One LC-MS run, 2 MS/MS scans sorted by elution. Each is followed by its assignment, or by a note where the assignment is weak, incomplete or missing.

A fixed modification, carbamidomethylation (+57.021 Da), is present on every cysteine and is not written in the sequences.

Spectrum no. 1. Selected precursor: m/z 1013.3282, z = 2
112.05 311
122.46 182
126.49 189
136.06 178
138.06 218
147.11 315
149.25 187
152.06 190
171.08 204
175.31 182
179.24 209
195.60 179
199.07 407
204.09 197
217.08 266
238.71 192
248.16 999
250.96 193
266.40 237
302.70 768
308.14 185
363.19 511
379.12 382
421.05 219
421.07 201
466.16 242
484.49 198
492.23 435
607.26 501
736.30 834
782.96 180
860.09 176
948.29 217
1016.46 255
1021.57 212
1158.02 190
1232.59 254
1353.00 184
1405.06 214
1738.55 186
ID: ESS[+79.9663]ES[+79.9663]TNT[+79.9663]TIEDEDTK (0.20) or ESSES[+79.9663]T[+79.9663]NT[+79.9663]TIEDEDTK (0.10) or ESS[+79.9663]ES[+79.9663]TNTT[+79.9663]IEDEDTK (0.10) or ESSES[+79.9663]T[+79.9663]NTT[+79.9663]IEDEDTK (0.05)
Localization is not certain.
Measured neutral mass: 2024.642 Da
Ions assigned for the first candidate: 147.11 [y1], 199.07 [b2-18], 217.08 [b2], 248.16 [y2], 363.19 [y3], 492.23 [y4], 607.26 [y5], 736.30 [y6]

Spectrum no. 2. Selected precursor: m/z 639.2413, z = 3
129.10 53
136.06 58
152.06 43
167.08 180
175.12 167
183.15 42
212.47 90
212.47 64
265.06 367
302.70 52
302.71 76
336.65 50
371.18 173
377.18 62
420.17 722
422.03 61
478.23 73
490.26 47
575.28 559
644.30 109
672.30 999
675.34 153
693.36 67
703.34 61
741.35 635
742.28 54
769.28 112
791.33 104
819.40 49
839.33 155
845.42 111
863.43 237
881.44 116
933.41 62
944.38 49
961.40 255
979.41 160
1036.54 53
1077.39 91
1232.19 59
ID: TS[+79.9663]SKESS[+79.9663]PIPS[+79.9663]PTSDR (0.20) or T[+79.9663]SSKESS[+79.9663]PIPS[+79.9663]PTSDR (0.20) or TSS[+79.9663]KESS[+79.9663]PIPS[+79.9663]PTSDR (0.15) or TSSKES[+79.9663]S[+79.9663]PIPS[+79.9663]PTSDR (0.15)
Localization is not certain.
Measured neutral mass: 1914.702 Da
Ions assigned for the first candidate: 175.12 [y1], 265.06 [S[+79.9663]P internal], 371.18 [y7-98^2], 377.18 [y3], 420.17 [y7^2], 478.23 [y4], 575.28 [y5], 644.30 [y6-98], 741.35 [y7-98], 742.28 [y6], 769.28 [b7-98], 839.33 [y7], 979.41 [b9-98], 1077.39 [b9]

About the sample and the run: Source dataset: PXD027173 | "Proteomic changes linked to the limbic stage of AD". Organism of origin: Homo sapiens. Digestion was done with trypsin. MS2 spectra: HCD, acquired on Q Exactive HF.